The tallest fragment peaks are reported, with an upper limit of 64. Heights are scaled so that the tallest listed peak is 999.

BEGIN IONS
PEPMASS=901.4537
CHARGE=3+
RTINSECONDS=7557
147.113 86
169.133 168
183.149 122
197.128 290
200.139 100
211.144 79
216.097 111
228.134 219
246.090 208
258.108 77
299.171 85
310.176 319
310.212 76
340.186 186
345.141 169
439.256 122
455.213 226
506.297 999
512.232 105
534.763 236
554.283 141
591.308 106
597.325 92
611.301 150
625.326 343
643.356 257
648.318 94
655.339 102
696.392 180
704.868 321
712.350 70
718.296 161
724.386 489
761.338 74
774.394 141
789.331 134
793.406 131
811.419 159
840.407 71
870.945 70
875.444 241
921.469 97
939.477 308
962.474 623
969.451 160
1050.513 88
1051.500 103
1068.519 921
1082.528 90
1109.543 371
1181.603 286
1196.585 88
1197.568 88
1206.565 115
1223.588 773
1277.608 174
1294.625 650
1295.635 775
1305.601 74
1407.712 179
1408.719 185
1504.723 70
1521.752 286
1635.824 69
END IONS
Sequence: PVLEDGISQEINLANFSTMHPVYK
Posterior probability: 0.75
Close rivals: none in contention
Observed mass: 2701.339 Da
Peak labels: y(1) = 147.113, a(2) = 169.133, b(2) = 197.128, internal IN-CO = 200.139, internal SQ = 216.097, internal IN = 228.134, internal QE = 258.108, internal NLA = 299.171, y(2) = 310.176, b(3) = 310.212, internal SQE = 345.141, b(4) = 439.256, y(4) = 506.297, b(5) = 554.283, b(6) = 611.301, y(5) = 643.356, a(7) = 696.392, b(7) = 724.386, y(6) = 774.394, b(8)-H2O = 793.406, b(8) = 811.419, y(7) = 875.444, b(9)-H2O = 921.469, b(9) = 939.477, y(8) = 962.474, b(10)-H2O = 1050.513, b(10)-NH3 = 1051.500, b(10) = 1068.519, y(9) = 1109.543, b(11) = 1181.603, y(10)-NH3 = 1206.565, y(10) = 1223.588, y(11)-NH3 = 1277.608, y(11) = 1294.625, y(11) iso1 = 1295.635, y(12) = 1407.712, b(13) = 1408.719, y(13)-NH3 = 1504.723, y(13) = 1521.752

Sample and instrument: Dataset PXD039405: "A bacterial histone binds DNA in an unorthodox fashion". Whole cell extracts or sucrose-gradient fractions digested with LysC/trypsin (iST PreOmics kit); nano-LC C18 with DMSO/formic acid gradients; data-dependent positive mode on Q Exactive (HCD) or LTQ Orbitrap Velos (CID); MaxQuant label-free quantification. Sample details: organism: Bdellovibrio bacteriovorus; material: cells; extract: whole cell extract; method: Q Exactive, HCD, 120 min gradient. Proteins were subjected to digestion with trypsin. The method of fragmentation was HCD.